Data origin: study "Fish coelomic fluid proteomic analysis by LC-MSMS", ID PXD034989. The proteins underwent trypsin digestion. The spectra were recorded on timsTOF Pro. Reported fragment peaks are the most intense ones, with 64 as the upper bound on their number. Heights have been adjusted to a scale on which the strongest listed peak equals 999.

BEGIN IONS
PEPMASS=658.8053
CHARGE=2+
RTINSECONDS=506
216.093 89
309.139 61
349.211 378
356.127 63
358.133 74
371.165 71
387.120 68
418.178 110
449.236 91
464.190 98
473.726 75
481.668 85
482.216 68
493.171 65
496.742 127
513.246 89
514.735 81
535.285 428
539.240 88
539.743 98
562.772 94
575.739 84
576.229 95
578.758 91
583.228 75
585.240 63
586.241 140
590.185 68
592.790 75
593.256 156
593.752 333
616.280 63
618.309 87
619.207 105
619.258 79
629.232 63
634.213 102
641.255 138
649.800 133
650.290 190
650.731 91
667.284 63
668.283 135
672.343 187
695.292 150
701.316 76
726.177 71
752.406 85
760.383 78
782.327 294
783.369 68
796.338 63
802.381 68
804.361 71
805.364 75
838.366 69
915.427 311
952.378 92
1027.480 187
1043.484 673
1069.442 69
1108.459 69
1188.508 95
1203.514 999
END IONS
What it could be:
  LC(+57.02)QNEHWTTK: almost certain, 99%
PTMs: carbamidomethylation on C2
Precursor mass error: -1.4 ppm
Bonds covered: 6 of 9
Neutral mass: 1315.596 Da
Order not shown by the fragments: N4-E5, W7-T8, T9-K10
Peaks accounted for:
513.246,y8-H2O²⁺
535.285,y4
593.256,y9-H2O²⁺
593.752,y9-NH3²⁺
649.800,parent-H2O²⁺
650.290,parent-NH3²⁺
672.343,y5
782.327,b6
783.369,y6-H2O
915.427,y7
1043.484,y8
1069.442,b8
1203.514,y9